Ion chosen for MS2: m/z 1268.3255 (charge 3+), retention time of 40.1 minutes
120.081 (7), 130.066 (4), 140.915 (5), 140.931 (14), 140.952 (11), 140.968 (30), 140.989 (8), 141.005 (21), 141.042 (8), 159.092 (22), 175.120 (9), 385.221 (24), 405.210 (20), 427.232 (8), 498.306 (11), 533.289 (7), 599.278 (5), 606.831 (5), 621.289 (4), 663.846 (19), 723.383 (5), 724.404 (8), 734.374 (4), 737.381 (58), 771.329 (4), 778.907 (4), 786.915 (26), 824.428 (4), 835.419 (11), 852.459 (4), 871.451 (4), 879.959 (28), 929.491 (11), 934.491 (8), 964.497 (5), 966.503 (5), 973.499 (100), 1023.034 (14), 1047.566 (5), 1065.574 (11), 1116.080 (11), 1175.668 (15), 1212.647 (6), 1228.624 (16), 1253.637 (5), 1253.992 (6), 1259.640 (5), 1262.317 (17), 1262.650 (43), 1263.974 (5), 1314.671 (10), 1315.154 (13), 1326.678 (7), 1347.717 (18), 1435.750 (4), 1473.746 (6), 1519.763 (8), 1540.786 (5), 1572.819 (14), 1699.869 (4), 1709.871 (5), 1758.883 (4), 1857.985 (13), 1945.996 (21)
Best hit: RLDLPEGANVFNFVWVPGGSKGDGDKIVTLTDTER (high, 99%)
Calculated mass: 3801.9326 Da | Mass error: +5.8 ppm | Cleavages seen: 23 of 34 | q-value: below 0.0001 | Species: Nitratidesulfovibrio vulgaris
Fragment assignments: 120.08: immonium F; 159.09: immonium W; 175.12: y1; 385.22: b3; 405.21: y3; 427.23: int(PGGSK); 498.31: b4; 533.29: b10²⁺; 606.83: b11²⁺; 621.29: y5; 663.85: b12²⁺; 724.40: b6; 734.37: y6; 737.38: b13²⁺; 786.92: b14²⁺; 824.43: y15²⁺; 835.42: y7; 852.46: b8; 871.45: b15-NH3²⁺; 879.96: b15²⁺; 929.49: b16²⁺; 934.49: y8; 964.50: y19-H2O²⁺; 966.50: b9; 973.50: y19²⁺; 1023.03: y20²⁺; 1047.57: y9; 1065.57: b10; 1116.08: y21²⁺; 1175.67: y10; 1212.65: b11; 1228.62: b23²⁺; 1262.32: p-H2O³⁺; 1262.65: p-NH3³⁺; 1314.67: b25²⁺; 1326.68: b12; 1347.72: y12; 1473.75: b13; 1519.76: y14; 1572.82: b14; 1699.87: b32²⁺; 1709.87: y32²⁺; 1758.88: b15; 1857.99: b16; 1946.00: y19

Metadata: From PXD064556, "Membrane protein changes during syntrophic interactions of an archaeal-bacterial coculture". The study covers Nitratidesulfovibrio vulgaris str. Hildenborough and Methanococcus maripaludis S2. For digestion, trypsin was used. Mass spectrometer: Orbitrap Exploris 480. Fragmentation method: HCD.